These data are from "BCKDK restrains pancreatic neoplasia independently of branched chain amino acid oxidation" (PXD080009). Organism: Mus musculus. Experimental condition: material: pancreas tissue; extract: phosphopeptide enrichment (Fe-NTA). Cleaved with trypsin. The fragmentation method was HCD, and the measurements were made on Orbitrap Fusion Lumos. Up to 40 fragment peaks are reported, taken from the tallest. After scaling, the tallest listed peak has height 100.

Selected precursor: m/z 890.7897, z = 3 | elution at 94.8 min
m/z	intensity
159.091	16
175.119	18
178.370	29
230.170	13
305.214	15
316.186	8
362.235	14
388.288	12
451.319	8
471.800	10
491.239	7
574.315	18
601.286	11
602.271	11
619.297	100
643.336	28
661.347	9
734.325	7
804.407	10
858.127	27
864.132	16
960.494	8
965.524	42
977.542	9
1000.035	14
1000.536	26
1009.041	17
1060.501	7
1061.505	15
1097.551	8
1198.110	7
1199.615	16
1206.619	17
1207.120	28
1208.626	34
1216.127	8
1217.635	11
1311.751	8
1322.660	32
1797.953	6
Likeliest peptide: [TMTpro]-GPDS[Phospho]PLLQRPQHLIDQGQMR
Match confidence: secure
Elemental formula: C105[13C]7H186N33[15N]2O36PS; Theoretical neutral mass: 2669.3434 Da; Bonds covered: 10 of 19; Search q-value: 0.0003; Organism: Mus musculus
Peaks accounted for: y1 175.119 | cleaved tag 305.214 | b1 362.235 | y4 491.239 | b3 574.315 | y5-NH3 602.271 | y5 619.297 | b4-H3PO4 643.336 | y6 734.325 | precursor-H3PO4+++ 858.127 | y8 960.494 | y16++ 965.524 | b15-H3PO4++ 977.542 | y17-H3PO4++ 1000.035 | y17-H3PO4++ isotope 1000.536 | y9 1097.551 | y11 1322.660